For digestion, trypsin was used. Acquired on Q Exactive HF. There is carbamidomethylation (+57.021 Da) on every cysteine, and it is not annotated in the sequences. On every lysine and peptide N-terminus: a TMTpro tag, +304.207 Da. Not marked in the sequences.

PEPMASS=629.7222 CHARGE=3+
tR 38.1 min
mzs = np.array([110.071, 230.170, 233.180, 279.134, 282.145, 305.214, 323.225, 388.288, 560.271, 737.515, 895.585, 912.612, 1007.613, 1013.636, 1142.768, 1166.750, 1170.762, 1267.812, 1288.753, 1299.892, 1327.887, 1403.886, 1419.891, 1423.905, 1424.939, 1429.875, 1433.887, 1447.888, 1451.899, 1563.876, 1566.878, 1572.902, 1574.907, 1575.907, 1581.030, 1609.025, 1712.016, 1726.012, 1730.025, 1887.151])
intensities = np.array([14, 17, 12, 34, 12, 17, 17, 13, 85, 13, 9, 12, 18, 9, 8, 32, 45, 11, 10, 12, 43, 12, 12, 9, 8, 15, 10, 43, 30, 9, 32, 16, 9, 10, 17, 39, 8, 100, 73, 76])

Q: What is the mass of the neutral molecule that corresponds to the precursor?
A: 1886.145 Da, i.e. (m/z − 1.00728) × 3.

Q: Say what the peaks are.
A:
* 279.134 = y2+
* 282.145 = internal PPS
* 305.214 = tag ion
* 560.271 = y5+
* 737.515 = b1+
* 895.585 = b3+
* 1299.892 = a4+
* 1327.887 = b4+
* 1424.939 = b5+
* 1581.030 = a7+
* 1609.025 = b7+
* 1887.151 = precursor+

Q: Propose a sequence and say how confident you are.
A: KGTKPPSPY [very high]

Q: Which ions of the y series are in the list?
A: y2 and y5.

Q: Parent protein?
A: Extended synaptotagmin-1 (Esyt1, Q9Z1X1), residues 803 to 811.